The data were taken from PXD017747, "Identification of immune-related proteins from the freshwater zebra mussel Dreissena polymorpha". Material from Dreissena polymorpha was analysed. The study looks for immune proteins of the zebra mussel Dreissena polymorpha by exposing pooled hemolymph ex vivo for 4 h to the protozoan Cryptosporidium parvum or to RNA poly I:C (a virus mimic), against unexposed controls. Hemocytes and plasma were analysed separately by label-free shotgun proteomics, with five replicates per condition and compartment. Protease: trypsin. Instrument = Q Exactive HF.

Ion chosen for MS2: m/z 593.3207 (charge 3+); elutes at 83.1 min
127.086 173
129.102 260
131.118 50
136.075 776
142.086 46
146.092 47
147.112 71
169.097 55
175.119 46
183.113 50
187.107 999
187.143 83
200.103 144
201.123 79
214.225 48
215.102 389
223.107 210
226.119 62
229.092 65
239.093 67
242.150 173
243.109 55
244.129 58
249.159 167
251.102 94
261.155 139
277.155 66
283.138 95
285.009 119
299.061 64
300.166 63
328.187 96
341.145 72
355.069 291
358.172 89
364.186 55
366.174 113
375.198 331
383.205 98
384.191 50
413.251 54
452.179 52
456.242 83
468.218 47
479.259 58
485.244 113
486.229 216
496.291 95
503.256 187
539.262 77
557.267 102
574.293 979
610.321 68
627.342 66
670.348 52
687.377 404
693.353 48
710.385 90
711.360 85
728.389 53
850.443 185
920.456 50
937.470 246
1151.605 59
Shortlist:
  DVIQK(carb)TLSYIAQNNK	good, 90%
PTMs: carbamylation on K5
Molecular formula: C77H128N22O26
Theoretical neutral mass: 1776.9370 Da
Intensity explained: 79%
Backbone bonds with an ion: 13 of 14
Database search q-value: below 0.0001
Source protein: Alpha-2-macroglobulin domain-containing protein (DPMN_187017, A0A9D4DPQ8)
Observed mass: 1776.940 Da
Matched peaks: 147.112 = y1 +K; 261.155 = y2 +N; 375.198 = y3 +N; 503.256 = y4 +Q; 574.293 = y5 +A; 687.377 = y6 +I; 850.443 = y7 +Y; 937.470 = y8 +S; 1151.605 = y10 +TL; 215.102 = b2 +DV; 328.187 = b3 +I; 456.242 = b4 +Q; 627.342 = b5 +K(carb); 728.389 = b6 +T; 129.102 = y1-H2O; 244.129 = y2-NH3; 358.172 = y3-NH3; 485.244 = y4-H2O; 486.229 = y4-NH3; 557.267 = y5-NH3; 670.348 = y6-NH3; 610.321 = b5-NH3; 710.385 = b6-H2O; 711.360 = b6-NH3; 187.107 = a2; 183.113 = internal LS-H2O; 200.103 = internal AQ; 201.123 = internal LS; 223.107 = internal SY-CO; 229.092 = internal NN; 242.150 = internal IQ; 243.109 = internal QN; 249.159 = internal YI-CO; 251.102 = internal SY; 277.155 = internal YI; 300.166 = internal QK(carb); 364.186 = internal LSY; 413.251 = internal IQK(carb); 136.075 = Imm-Y